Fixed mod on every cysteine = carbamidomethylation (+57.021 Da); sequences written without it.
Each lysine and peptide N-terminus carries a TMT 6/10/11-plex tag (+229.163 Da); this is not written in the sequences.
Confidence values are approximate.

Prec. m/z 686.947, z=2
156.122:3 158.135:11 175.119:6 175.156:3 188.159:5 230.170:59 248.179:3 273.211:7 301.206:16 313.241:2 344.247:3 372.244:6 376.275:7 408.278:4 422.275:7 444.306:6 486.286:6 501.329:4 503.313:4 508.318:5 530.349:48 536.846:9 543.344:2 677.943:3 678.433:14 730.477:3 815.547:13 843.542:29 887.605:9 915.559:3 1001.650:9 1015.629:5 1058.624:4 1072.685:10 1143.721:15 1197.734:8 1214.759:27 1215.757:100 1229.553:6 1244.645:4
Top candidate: AANKPGK
ID confidence: 98%
Modifications: only the fixed ones; Monoisotopic mass: 1371.8807 Da; Explained intensity: 55%; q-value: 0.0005; Protein match: Large ribosomal subunit protein eL28 (NEMVEDRAFT_v1g236761, A7RYT2); Location: 69-75; Organism: Nematostella vectensis; Neutral mass: 1371.879 Da; Order taken from the database: P5-G6
Ion assignments:
| m/z | ion |
|---|---|
| 376.275 | y(1) +K |
| 530.349 | y(3) +PG |
| 887.605 | y(4) +K |
| 444.306 | y(4)²⁺ |
| 1001.650 | y(5) +N |
| 501.329 | y(5)²⁺ |
| 1072.685 | y(6) +A |
| 536.846 | y(6)²⁺ |
| 301.206 | b(1) +A |
| 372.244 | b(2) +A |
| 486.286 | b(3) +N |
| 843.542 | b(4) +K |
| 422.275 | b(4)²⁺ |
| 273.211 | a(1) |
| 344.247 | a(2) |
| 815.547 | a(4) |
| 677.943 | p-H2O²⁺ |
| 678.433 | p-NH3²⁺ |
| 543.344 | ANK internal |
| 230.170 | whole tag |

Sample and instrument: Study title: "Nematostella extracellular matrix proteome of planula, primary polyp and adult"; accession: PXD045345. The biological material was derived from Nematostella vectensis. The digestion used trypsin. Which instrument? Q Exactive.